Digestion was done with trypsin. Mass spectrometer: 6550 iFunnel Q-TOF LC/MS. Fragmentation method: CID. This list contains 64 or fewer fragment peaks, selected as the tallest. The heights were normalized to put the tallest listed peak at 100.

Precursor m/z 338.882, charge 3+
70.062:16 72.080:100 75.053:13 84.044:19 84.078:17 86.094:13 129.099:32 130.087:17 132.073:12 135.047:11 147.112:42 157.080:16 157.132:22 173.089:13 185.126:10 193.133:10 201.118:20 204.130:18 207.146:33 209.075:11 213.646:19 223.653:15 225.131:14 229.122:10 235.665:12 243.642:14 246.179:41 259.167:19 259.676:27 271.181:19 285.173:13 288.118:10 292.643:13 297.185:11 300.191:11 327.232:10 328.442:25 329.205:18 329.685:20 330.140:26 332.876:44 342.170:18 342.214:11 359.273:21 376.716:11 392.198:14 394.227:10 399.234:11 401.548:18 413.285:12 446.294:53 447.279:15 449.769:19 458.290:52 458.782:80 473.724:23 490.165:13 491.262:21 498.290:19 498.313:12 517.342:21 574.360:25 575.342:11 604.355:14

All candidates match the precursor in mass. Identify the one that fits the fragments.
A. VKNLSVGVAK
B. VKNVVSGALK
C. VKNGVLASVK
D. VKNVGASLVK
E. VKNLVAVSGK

VKNVGASLVK, candidate D. Count of matched b and y ions: 3 for A, 4 for B, 8 for C, 11 for D and 3 for E.

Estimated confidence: very strong, 99%
Fragment ions:
y1 +K	147.112
y2 +V	246.179
y4 +SL	446.294
y4 2+	223.653
y5 +A	517.342
y5 2+	259.167
y6 +G	574.360
y9 2+ +KNV	458.290
b3 +VKN	342.214
b5 +VG	498.313
b6 2+ +A	285.173
y1-NH3	130.087
y9-NH3 2+	449.769
b8-NH3 2+	376.716
prec-H2O 3+	332.876
SLV internal	300.191
KNVG internal	399.234
Imm-V	72.080
Imm-L/I	86.094